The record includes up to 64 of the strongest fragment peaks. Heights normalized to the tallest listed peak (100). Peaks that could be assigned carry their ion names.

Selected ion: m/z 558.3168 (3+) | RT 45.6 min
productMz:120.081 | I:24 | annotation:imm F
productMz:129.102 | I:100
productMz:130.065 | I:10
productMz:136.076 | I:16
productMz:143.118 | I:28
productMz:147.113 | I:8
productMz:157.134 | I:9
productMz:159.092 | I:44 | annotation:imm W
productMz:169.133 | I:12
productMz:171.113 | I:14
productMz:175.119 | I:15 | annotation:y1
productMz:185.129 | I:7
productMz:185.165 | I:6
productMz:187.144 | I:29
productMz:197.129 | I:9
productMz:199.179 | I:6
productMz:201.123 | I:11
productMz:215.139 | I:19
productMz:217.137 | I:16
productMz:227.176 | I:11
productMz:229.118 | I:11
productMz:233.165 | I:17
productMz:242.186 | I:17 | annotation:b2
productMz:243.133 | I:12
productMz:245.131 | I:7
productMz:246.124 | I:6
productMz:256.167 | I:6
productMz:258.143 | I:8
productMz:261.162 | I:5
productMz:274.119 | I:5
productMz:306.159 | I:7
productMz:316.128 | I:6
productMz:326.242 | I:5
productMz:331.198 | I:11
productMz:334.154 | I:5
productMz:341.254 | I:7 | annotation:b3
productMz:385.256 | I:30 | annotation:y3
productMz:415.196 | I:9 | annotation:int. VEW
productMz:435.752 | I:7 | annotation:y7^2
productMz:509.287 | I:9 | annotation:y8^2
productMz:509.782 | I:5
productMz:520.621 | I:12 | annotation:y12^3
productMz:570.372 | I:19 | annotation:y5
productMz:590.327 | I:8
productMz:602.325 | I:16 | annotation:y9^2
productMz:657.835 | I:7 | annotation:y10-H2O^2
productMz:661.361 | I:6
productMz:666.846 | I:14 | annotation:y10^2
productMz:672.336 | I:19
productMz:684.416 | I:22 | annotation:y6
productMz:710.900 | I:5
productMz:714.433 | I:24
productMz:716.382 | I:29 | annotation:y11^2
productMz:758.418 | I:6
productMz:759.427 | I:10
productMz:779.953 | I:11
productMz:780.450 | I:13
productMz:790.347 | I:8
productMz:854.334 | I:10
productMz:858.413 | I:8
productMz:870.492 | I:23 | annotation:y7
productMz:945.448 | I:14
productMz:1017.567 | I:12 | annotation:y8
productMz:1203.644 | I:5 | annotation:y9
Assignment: LKVEWFWNGKPLR
Assignment confidence: 99%
Formula: C82H121N21O17; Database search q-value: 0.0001; Protein: Titin (PSYICH_LOCUS13344, A0A9P0D1M7)

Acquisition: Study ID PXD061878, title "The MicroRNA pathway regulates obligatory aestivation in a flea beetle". Taxon: Psylliodes chrysocephalus. Experimental condition: material: whole body, adult females (pool of 4). Digestion protease: trypsin. Acquisition details: instrument Q Exactive, fragmentation HCD.